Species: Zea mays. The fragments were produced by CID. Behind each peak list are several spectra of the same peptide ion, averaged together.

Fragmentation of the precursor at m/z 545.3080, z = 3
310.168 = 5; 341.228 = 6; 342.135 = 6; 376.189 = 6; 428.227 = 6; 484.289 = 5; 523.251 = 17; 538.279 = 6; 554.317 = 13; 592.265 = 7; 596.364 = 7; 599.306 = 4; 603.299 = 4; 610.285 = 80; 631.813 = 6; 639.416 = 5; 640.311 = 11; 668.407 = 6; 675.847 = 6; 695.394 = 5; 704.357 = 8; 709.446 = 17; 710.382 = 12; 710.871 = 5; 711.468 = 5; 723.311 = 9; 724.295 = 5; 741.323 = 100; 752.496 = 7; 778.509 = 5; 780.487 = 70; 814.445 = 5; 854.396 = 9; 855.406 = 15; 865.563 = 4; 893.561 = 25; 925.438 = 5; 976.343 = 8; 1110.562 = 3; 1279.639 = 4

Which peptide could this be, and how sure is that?
ILKPSGLAIMSFSNR
Confidence: 0.99

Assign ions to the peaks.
{"y6": 741.323, "y5": 610.285, "b8": 780.487, "b9": 893.561, "b7": 709.446, "y4": 523.251, "y12²⁺": 640.311, "y6-H2O": 723.311, "y7": 854.396, "y13²⁺": 704.357, "b6": 596.364, "a8": 752.496, "y5-H2O": 592.265, "y3": 376.189, "y12-NH3²⁺": 631.813, "y8": 925.438, "y6-NH3": 724.295, "a9": 865.563, "y12": 1279.639}